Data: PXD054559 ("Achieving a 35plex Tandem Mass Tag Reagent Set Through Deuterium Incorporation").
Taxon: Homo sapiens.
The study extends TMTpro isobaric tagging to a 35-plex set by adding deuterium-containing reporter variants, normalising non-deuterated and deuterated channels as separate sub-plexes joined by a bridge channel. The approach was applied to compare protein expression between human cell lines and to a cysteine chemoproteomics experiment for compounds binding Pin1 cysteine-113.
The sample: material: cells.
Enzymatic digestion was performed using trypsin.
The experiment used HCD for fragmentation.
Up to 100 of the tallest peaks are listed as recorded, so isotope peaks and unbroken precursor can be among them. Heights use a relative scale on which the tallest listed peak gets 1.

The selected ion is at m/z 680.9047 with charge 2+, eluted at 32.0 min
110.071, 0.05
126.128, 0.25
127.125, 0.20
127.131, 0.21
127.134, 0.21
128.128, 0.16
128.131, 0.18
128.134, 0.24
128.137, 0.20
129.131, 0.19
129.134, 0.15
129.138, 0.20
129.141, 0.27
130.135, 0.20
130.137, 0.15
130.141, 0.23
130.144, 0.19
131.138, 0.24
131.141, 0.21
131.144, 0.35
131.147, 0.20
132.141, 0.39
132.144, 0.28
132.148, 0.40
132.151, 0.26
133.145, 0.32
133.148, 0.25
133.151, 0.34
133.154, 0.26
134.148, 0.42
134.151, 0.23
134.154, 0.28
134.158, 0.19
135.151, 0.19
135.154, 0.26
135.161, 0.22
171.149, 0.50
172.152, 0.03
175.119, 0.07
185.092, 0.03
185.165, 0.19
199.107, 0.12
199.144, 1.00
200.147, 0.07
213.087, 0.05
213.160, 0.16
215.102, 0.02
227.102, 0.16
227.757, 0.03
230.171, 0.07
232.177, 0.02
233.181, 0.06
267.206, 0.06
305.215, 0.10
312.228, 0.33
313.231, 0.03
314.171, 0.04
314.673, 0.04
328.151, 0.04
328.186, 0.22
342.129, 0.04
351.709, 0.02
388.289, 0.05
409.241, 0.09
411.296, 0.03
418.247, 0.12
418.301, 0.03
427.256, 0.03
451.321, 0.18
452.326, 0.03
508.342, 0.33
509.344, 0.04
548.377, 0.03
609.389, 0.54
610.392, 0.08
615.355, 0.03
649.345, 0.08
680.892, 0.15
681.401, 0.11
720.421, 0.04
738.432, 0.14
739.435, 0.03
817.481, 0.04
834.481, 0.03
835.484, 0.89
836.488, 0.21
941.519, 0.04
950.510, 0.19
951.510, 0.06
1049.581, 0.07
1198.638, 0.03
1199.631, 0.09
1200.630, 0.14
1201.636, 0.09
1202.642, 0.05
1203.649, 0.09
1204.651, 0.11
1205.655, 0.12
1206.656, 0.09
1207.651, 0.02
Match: VVIVDPETGK(tmtpro) [0.99]
Share of listed intensity explained: 89%
Backbone bonds with an ion: 8 of 9
Protein match: Plectin (PLEC, Q15149)
Position in protein: 4278-4287
Protein's organism: Homo sapiens
Observed mass: 1359.795 Da
Order taken from the database: none
Assigned peaks: 199.144 b2, 835.484 y5, 609.389 y3, 171.149 a2, 134.148 tag reporter, 132.148 tag reporter, 132.141 tag reporter, 131.144 tag reporter, 133.151 tag reporter, 508.342 y2, 312.228 b3, 133.145 tag reporter, 132.144 tag reporter, 134.154 tag reporter, 129.141 tag reporter, 132.151 tag reporter, 135.154 tag reporter, 133.154 tag reporter, 133.148 tag reporter, 126.128 tag reporter, 131.138 tag reporter, 128.134 tag reporter, 130.141 tag reporter, 134.151 tag reporter, 135.161 tag reporter, 328.186 int(IVD), 127.134 tag reporter, 131.141 tag reporter, 127.131 tag reporter, 836.488 y5 13C, 128.137 tag reporter, 131.147 tag reporter, 127.125 tag reporter, 129.138 tag reporter, 130.135 tag reporter, 130.144 tag reporter, 134.158 tag reporter, 185.165 int(VI-CO), 135.151 tag reporter, 129.131 tag reporter, 950.510 y6, 451.321 y1, 128.131 tag reporter, 128.128 tag reporter, 227.102 int(PE), 213.160 int(VI), 130.137 tag reporter, 129.134 tag reporter, 738.432 y4, 199.107 int(PE-CO), 418.247 y5^2, 305.215 intact tag, 409.241 y5-H2O^2, 610.392 y3 13C, 1049.581 y7, 200.147 b2 13C, 951.510 y6 13C, 213.087 int(DP), 342.129 int(DPE), 328.151 int(PET), 509.344 y2 13C, 817.481 y5-H2O, 720.421 y4-H2O, 427.256 int(VIVD), 185.092 int(DP-CO), 313.231 b3 13C, 739.435 y4 13C, 411.296 b4, 452.326 y1 13C, 172.152 a2 13C, 215.102 int(VD)